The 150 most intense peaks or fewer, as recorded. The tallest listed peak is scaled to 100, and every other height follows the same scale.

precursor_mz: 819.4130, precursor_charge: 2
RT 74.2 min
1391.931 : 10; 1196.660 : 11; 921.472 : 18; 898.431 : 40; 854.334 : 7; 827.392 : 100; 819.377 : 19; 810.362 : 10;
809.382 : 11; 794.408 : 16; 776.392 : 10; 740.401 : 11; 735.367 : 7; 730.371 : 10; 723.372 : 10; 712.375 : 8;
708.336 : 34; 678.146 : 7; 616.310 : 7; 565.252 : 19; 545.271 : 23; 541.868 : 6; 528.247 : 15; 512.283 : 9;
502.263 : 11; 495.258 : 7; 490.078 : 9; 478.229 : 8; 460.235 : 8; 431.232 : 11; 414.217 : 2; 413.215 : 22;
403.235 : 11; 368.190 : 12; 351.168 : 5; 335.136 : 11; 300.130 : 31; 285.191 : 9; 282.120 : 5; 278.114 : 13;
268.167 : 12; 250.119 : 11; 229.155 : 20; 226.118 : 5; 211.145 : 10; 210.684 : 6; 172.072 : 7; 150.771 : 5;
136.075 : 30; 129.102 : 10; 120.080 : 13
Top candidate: GNQLVDLAPLGYNYT
Confidence: strong
Mods: none | Chemical formula: C74H112N18O24 | Monoisotopic mass: 1636.8097 Da | Error: +1.1 ppm | Intensity explained: 60% | Bond coverage: 6 of 14 | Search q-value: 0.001 | Organism: Homo sapiens | Measured neutral mass: 1636.811 Da | Stretches of unproven order: G1-N2, D6-L7, P9-T15
Annotation: 827.392 y7, 898.431 y8, 172.072 b2, 300.130 b3, 413.215 b4, 512.283 b5, 740.401 b7, 809.382 y7-18, 810.362 y7-17, 282.120 b3-18, 495.258 b5-17, 723.372 b7-17, 794.408 b8-17, 211.145 internal PL, 250.119 internal YN-28, 268.167 internal PLG, 278.114 internal YN, 335.136 internal GYN, 431.232 internal PLGY, 545.271 internal PLGYN, 708.336 internal PLGYNY, 136.075 imm. Y, 414.217 b4 iso1

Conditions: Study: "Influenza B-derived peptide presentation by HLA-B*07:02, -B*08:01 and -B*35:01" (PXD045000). The biological source of the sample is Homo sapiens. The study identifies influenza B virus peptides presented by HLA-B*07:02, -B*08:01 and -B*35:01, using C1R B-lymphoblastoid cells transfected with each allele, infected with influenza B or left uninfected, and profiling HLA class I immunopeptidomes. This deposit holds the uninfected C1R.B*07:02 and C1R.B*35:01 samples, each split into 9 peptide fraction pools. Sample conditions: strain: C1R.B*07:02; material: B-lymphoblastoid cells; genotype: transfected with HLA-B*07:02; treatment: uninfected; extract: HLA class I peptides immunopurified with W6/32 antibody; fraction: pool 7. These peptides were analyzed without prior protease digestion. MS used: Q Exactive.